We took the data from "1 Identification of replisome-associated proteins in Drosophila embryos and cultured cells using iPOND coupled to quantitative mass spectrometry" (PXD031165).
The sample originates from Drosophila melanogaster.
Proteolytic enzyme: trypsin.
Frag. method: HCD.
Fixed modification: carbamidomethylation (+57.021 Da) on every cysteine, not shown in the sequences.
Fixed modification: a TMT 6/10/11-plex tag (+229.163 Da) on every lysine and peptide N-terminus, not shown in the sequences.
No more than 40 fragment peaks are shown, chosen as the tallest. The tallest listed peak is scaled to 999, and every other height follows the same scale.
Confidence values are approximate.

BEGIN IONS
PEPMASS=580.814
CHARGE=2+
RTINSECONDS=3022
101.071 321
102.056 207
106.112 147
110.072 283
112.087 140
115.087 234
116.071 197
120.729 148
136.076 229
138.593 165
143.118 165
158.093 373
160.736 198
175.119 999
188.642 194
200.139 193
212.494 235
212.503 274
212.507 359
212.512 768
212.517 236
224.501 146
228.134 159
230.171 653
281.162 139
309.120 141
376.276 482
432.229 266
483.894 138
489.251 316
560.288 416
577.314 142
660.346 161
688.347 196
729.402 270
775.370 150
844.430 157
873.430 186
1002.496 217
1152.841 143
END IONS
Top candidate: SDGAQANLR 0.99
Mods: only the fixed ones
Molecular formula: C44[13C]4H82N15[15N]O17
Protein match: Importin subunit beta (Fs(2)Ket, O18388)
Organism: Drosophila melanogaster
Neutral mass: 1159.613 Da
Stretches of unproven order: A6-N7
Fragment matches:
Imm-Q 101.07
Imm-R-17 112.09
y1-17 158.09
y1 175.12
cleaved tag 230.17
b2 432.23
b3 489.25
b4 560.29
b5 688.35
y7 729.40
y8 844.43
b7 873.43